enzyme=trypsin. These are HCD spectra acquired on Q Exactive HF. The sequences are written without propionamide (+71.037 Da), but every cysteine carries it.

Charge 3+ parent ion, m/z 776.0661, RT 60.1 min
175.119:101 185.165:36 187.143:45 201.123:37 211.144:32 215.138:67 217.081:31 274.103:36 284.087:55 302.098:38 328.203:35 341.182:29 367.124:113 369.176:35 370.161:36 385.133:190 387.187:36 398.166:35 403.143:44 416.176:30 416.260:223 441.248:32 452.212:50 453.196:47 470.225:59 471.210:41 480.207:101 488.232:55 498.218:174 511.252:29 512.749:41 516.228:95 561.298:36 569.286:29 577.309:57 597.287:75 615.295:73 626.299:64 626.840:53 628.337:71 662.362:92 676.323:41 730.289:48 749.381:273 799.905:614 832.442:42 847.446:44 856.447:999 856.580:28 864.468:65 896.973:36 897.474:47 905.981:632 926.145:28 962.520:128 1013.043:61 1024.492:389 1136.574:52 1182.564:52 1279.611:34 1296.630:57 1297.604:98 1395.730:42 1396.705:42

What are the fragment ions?
175.119: y1 +R; 416.260: y3 +QI; 628.337: y5 +PN[Deamidated]; 441.248: y7++ +PR; 577.309: y10++ +TGN; 626.840: y11++ +V; 662.362: y12++ +A; 749.381: y13++ +C; 799.905: y14++ +T; 856.447: y15++ +L; 905.981: y16++ +V; 962.520: y17++ +L; 1013.043: y18++ +T; 302.098: b3 +EGD; 403.143: b4 +T; 516.228: b5 +L; 615.295: b6 +V; 864.468: y7-NH3; 1136.574: y10-NH3; 847.446: y15-H2O++; 896.973: y16-H2O++; 897.474: y16-NH3++; 284.087: b3-H2O; 385.133: b4-H2O; 498.218: b5-H2O; 597.287: b6-H2O; 274.103: a3; 488.232: a5; 187.143: int(TL-CO); 201.123: int(VT); 215.138: int(TL); 217.081: int(DT); 387.187: int(GDTL)

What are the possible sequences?
EGDTLVLTCAVTGNPRPN[Deamidated]QIR
Posterior probability: 0.98

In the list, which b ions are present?
b3, b4, b5 and b6.